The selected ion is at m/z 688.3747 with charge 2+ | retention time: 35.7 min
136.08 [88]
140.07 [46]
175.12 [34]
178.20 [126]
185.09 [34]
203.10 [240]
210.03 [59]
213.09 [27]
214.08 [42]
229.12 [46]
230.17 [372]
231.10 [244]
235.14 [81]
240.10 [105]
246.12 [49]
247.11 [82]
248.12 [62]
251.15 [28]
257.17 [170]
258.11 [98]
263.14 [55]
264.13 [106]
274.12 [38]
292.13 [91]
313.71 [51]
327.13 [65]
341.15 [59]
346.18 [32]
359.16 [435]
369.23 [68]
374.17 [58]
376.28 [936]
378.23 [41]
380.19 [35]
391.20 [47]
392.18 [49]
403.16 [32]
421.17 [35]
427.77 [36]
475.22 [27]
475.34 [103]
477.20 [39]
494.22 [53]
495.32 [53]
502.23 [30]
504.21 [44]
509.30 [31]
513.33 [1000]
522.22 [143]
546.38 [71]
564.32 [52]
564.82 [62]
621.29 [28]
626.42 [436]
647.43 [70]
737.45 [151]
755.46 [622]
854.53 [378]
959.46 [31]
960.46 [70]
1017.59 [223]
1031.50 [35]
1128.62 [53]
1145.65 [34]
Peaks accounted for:
y1	376.28
y2	513.33
y3	626.42
y4	755.46
y4 2+	378.23
y5	854.53
y5 2+	427.77
y6	1017.59
y6 2+	509.30
y7	1145.65
b2	231.10
b3	359.16
b4	522.22
b5	621.29
y2-H2O	495.32
y4-H2O	737.45
y4-H2O 2+	369.23
y7-NH3	1128.62
y7-H2O 2+	564.32
y7-NH3 2+	564.82
b2-H2O	213.09
b3-H2O	341.15
b4-H2O	504.21
a2	203.10
a4	494.22
internal-VE	229.12
internal-YV-CO	235.14
internal-EQ-H2O	240.10
internal-LH	251.15
internal-EQ	258.11
internal-YV	263.14
internal-QY-CO	264.13
internal-QY	292.13
internal-YVE-H2O	374.17
internal-ELH	380.19
internal-QYV	391.20
internal-YVE	392.18
internal-EQY-H2O	403.16
internal-EQY	421.17
imm Y	136.08
intact tag	230.17
Ranking:
* TEQYVELHK[TMT6plex] (confidence 99%)
Mods: a TMT 6/10/11-plex tag on K9 | Chemical formula: C59[13C]4H99N14[15N]O19 | Error: +0.2 ppm | Intensity explained: 83% | Cleavages seen: 7 of 8 | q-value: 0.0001 | Source protein: Gephyrin (Gphn, Q8BUV3) | Taxon: Mus musculus | Measured neutral mass: 1374.735 Da | Residues the ladder does not order: T1-E2

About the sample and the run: This one is from Mus musculus. The sample: run type: fraction series; material: liver; genotype: Hlcs floxed; time: 24 h fasted; tmt mix: eGFP-injected control and iCre-injected Hlcs liver knockout; fraction: 10. The peptides result from digestion with trypsin. Acquisition details: instrument Orbitrap Fusion Lumos, fragmentation HCD.